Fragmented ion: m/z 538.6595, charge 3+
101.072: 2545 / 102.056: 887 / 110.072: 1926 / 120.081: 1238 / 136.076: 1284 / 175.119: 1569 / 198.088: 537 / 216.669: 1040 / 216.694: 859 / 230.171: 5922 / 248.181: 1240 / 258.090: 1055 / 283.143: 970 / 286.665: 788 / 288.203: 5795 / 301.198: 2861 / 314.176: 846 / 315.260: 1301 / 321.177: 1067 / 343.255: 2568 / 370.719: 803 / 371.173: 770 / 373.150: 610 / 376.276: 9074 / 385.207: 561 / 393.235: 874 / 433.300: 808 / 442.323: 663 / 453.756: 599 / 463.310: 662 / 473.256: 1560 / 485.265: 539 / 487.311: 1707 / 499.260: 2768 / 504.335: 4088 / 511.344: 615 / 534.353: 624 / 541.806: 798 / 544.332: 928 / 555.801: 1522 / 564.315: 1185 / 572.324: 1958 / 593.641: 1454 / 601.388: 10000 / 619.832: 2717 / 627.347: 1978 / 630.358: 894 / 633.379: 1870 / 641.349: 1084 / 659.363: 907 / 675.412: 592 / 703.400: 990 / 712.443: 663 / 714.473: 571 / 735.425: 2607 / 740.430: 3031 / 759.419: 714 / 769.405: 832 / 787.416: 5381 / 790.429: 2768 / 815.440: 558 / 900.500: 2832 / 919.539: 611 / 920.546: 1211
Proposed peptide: (tmt)-DQVSQLLPQK(tmt) [very high]
Formula: C66[13C]8H126N16[15N]2O21
Monoisotopic mass: 1612.9554 Da
Precursor error: +0.8 ppm
Share of listed intensity explained: 46%
Bonds covered: 8 of 9
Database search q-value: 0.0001
From protein: Deoxynucleoside triphosphate triphosphohydrolase SAMHD1 (Samhd1, D3Z898)
Species: Rattus norvegicus
Neutral mass: 1612.957 Da
Fragment assignments:
101.07 → imm(Q)
230.17 → intact tag
301.20 → y3²⁺
376.28 → y1
473.26 → b2
487.31 → y2-NH3
504.34 → y2
544.33 → a3
572.32 → b3
601.39 → y3
641.35 → b4-H2O
659.36 → b4
714.47 → y4
759.42 → a5
769.41 → b5-H2O
787.42 → b5
900.50 → b6

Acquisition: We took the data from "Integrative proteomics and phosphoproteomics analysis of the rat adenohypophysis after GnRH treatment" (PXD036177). Organism of origin: Rattus norvegicus. Cleavage enzyme: trypsin. Spectra from Q Exactive HF, fragmentation method HCD.